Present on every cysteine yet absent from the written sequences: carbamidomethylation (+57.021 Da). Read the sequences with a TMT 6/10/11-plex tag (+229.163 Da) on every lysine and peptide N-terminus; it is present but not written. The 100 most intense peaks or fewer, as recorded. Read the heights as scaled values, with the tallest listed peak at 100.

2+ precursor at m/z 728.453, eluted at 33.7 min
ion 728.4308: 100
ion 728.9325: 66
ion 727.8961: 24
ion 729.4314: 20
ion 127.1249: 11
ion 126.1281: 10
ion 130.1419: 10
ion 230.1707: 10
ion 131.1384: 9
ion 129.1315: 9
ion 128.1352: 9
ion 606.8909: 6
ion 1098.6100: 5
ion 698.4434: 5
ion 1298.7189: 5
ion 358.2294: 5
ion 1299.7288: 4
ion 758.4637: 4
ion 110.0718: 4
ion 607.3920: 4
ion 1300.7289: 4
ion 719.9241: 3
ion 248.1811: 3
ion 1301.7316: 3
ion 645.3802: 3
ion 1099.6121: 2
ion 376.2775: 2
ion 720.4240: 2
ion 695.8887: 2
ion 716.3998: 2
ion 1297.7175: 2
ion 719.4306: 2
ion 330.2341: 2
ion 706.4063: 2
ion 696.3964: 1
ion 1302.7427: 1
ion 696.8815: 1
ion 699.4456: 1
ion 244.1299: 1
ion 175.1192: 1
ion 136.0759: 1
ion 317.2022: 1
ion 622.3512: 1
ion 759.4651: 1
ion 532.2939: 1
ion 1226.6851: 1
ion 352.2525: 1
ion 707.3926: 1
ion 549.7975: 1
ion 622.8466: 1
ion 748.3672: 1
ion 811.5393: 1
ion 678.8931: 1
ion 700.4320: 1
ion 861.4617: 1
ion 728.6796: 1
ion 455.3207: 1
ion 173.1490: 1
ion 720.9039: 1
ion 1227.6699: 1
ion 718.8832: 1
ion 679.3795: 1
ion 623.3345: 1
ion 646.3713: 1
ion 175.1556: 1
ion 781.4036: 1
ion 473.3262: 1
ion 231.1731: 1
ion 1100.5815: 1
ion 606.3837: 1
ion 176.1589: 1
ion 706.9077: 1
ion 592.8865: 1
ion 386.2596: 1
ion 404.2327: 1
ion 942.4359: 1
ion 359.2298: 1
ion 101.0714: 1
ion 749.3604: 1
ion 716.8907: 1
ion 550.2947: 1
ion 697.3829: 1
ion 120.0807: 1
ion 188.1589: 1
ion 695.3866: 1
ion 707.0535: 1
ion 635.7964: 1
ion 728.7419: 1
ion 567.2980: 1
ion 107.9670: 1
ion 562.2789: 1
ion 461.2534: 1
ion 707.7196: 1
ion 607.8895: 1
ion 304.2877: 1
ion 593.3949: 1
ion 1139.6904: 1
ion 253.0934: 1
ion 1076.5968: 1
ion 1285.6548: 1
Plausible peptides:
  SSGALLPKPQ (prob. 0.98)
Modifications: only the fixed ones | Chemical formula: C60[13C]8H116N14[15N]2O18 | Monoisotopic mass: 1454.8863 Da | Intensity explained: 25% | Bond coverage: 7 of 9 | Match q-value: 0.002 | Neutral mass: 1454.891 Da | Specificity: one end was not made by the enzyme
Peak identities: Imm-Q at 101.0714; tag reporter at 126.1281; tag reporter at 127.1249; tag reporter at 128.1352; tag reporter at 129.1315; tag reporter at 130.1419; tag reporter at 131.1384; whole tag at 230.1707; whole tag+i at 231.1731; y2 at 244.1299; b1 at 317.2022; b2 at 404.2327; b3 at 461.2534; b4 at 532.2939; b8(2+) at 606.8909; b8(2+)+i at 607.3920; b8(2+)+2i at 607.8895; b5 at 645.3802; y4 at 698.4434; y4+i at 699.4456; b6 at 758.4637; b6+i at 759.4651; y5 at 811.5393; y9 at 1139.6904

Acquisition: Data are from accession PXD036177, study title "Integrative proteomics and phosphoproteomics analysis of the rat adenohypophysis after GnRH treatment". The specimen is from Rattus norvegicus. Conditions of this sample: material: adenohypophysis; multiplexed conditions: negative control and GnRH (gonadorelin) treated. The protein sample was treated with trypsin for digestion. Setup: Q Exactive HF, HCD.